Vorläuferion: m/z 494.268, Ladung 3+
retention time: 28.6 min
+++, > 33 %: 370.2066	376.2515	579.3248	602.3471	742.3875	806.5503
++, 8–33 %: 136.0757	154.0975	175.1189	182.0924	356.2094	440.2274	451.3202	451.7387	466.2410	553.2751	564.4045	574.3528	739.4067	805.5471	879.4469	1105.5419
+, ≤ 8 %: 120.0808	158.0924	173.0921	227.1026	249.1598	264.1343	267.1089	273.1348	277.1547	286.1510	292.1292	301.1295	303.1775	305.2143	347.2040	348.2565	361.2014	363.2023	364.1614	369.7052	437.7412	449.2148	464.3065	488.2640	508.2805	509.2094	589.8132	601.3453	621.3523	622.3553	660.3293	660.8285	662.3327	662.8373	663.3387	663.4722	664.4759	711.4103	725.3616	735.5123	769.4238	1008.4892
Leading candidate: [+304.2071]-APEHYLYQR
Certainty: 99%
Molecular formula: C62[13C]7H102N16[15N]2O18 | Backbone bonds with an ion: 8 of 8 | Protein match: Metal transporter CNNM1 (Cnnm1, Q0GA42) | Protein positions: 656-664 | Species: Mus musculus | Order not shown by the fragments: none
Labelled peaks: imm. Y (136.0757), y1-NH3 (158.0924), y1 (175.1189), internal PE (227.1026), internal YL-CO (249.1598), internal YQ-CO (264.1343), internal EH (267.1089), internal HY-CO (273.1348), internal YL (277.1547), y2-NH3 (286.1510), internal YQ (292.1292), internal HY (301.1295), y2 (303.1775), cleaved tag (305.2143), a1 (348.2565), b4-H2O++ (361.2014), internal PEH (364.1614), b4++ (370.2066), b1 (376.2515), y6++ (440.2274), y3-NH3 (449.2148), b5++ (451.7387), y3 (466.2410), p-H2O+++ (488.2640), b6++ (508.2805), y8++ (553.2751), a3 (574.3528), y4 (579.3248), b7++ (589.8132), b3 (602.3471), a4 (711.4103), y5-NH3 (725.3616), b4 (739.4067), y5 (742.3875), y6 (879.4469), y7 (1008.4892), y8 (1105.5419)

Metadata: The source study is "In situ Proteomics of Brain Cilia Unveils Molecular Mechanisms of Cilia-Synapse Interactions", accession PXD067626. The sample analysed here came from Mus musculus. Recorded for this sample: extract: streptavidin-enriched biotinylated proteins; fraction: fraction 4. Digest: trypsin. Fragment ions were generated by HCD.